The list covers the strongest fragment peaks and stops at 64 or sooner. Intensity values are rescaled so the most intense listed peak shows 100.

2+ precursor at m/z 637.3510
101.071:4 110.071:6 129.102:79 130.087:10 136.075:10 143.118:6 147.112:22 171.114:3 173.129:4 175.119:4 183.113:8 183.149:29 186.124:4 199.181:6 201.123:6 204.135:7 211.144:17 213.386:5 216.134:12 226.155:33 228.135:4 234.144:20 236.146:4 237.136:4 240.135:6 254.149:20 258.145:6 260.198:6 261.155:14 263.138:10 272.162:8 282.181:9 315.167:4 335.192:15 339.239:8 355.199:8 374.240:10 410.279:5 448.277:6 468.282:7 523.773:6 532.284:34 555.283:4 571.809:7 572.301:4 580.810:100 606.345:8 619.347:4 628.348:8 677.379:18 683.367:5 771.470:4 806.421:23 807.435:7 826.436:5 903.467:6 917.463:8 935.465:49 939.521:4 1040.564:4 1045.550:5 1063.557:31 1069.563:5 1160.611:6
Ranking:
1) LPKEEAGTLTSK, confident
Modified residues: none | Precursor error: -4.0 ppm | Backbone bonds with an ion: 10 of 11 | Cleavage: one end was not made by the enzyme | Stretches of unproven order: G7-T8
Fragment annotation: y1 147.112; y2 234.144; y3 335.192; y4 448.277; y6 606.345; y7 677.379; y8 806.421; y9 935.465; y10 1063.557; y10²⁺ 532.284; y11 1160.611; y11²⁺ 580.810; b2 211.144; b3 339.239; b4 468.282; b8 826.436; b9 939.521; b10 1040.564; y1-H2O 129.102; y1-NH3 130.087; y2-H2O 216.134; y9-H2O 917.463; y10-H2O 1045.550; y10-NH3²⁺ 523.773; y11-H2O²⁺ 571.809; y11-NH3²⁺ 572.301; a2 183.149; prec-H2O²⁺ 628.348; internal-PK 226.155; internal-KE-H2O 240.135; internal-GTL-H2O 254.149; internal-KE 258.145; internal-GTL 272.162; internal-PKE 355.199

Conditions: The analysed material came from Maribacter sp. MAR_2009_72. Experimental condition: strain: MAR_2009_72 (DSM 29384); material: cells; medium: HaHa_100V with 0.3 g/L casamino acids; treatment: galactose; dose: 2 g/L; time: harvest at OD600 0.25. Digested with trypsin. Tandem mass spectra were obtained on Q Exactive HF by means of HCD fragmentation.